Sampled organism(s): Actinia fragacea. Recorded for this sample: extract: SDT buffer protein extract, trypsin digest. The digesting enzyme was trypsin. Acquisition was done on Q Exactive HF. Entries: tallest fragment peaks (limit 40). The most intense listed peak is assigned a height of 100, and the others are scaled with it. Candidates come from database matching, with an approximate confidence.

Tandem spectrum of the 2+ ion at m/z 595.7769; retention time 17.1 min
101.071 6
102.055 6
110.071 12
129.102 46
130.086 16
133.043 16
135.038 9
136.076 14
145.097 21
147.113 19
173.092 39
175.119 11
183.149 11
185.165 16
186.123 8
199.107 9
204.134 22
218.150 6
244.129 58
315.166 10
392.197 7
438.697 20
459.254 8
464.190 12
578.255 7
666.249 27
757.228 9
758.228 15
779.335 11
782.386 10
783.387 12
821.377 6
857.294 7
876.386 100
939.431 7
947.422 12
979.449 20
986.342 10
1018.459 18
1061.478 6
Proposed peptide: TAAAPISDC(+57.02)ER (high, 99%)
Chemical formula: C47H79N15O19S
Precursor error: -0.4 ppm
Share of listed intensity explained: 53%
Cleavages seen: 7 of 10
Neutral mass: 1189.539 Da
Order taken from the database: T1-A2, S7-D8, C9-E10
Annotated peaks: y1 at 175.119 | y3 at 464.190 | y5 at 666.249 | y6 at 779.335 | y7 at 876.386 | y7++ at 438.697 | y8 at 947.422 | y9 at 1018.459 | b2 at 173.092 | b3 at 244.129 | b4 at 315.166 | a2 at 145.097 | imm(E) at 102.055 | imm(C(cam)) at 133.043